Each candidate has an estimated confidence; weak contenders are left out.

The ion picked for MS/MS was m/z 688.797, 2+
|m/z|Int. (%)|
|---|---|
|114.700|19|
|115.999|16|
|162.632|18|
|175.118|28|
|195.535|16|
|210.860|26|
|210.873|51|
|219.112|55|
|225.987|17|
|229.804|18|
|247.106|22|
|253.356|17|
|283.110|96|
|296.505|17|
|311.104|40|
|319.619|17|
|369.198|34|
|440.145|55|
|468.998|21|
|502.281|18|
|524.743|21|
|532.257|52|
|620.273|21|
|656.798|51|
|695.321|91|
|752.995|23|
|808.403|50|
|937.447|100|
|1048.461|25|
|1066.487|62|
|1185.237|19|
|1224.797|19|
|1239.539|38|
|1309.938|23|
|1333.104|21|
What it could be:
* M[+15.9949]YEELYYH[+57.0215]R | strong, 90%
Molecular formula: C62H85N15O19S; Calculated monoisotopic mass: 1375.5867 Da; Matched intensity: 58%; Bond coverage: 7 of 8; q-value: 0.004; Neutral mass: 1375.579 Da; Order taken from the database: M1-Y2
Ions assigned:
* 175.118 = y1
* 247.106 = b2-CH4SO
* 283.110 = a2
* 311.104 = b2
* 369.198 = y2
* 440.145 = b3
* 524.743 = y7-H2O²⁺
* 532.257 = y3
* 656.798 = precursor-CH4SO²⁺
* 695.321 = y4
* 808.403 = y5
* 937.447 = y6
* 1066.487 = y7

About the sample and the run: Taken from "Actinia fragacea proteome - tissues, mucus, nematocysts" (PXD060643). The biological source of the sample is Actinia fragacea. Digest: trypsin. The mass spectrometer used was Q Exactive HF, with HCD as the fragmentation method.